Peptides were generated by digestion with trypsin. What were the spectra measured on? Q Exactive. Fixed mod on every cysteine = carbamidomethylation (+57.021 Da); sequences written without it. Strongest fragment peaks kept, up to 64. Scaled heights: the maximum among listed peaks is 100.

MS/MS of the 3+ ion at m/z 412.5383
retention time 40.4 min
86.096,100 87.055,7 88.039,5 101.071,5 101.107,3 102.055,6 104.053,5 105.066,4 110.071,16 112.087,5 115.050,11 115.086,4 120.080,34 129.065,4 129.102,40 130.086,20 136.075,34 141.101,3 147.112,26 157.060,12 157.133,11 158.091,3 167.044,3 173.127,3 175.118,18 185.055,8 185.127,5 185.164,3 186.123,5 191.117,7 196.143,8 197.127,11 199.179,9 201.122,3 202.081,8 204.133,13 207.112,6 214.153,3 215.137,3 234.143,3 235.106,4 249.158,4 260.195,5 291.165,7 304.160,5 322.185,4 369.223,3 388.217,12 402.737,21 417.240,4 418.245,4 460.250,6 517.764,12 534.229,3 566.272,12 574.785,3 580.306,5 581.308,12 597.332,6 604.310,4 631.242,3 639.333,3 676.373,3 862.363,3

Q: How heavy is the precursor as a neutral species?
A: Applying (m/z − 1.00728) × 3 yields 1234.593 Da.

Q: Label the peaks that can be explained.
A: 147.112 = y1 +K | 204.133 = y2 +G | 291.165 = y3 +S | 388.217 = y4 +P | 402.737 = y7^2+ +FRL | 460.250 = y8^2+ +D | 517.764 = y9^2+ +D | 574.785 = y10^2+ +N | 202.081 = b2 +SN | 129.102 = y1-H2O | 130.086 = y1-NH3 | 186.123 = y2-H2O | 566.272 = y10-NH3^2+ | 185.055 = b2-NH3 | 534.229 = internal DDFR | 86.096 = imm L/I | 87.055 = imm N | 88.039 = imm D | 101.107 = imm K | 112.087 = imm R-NH3 | 120.080 = imm F

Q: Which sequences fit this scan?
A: SNDDFRLPSGK
Match probability: 99%
Runners-up: none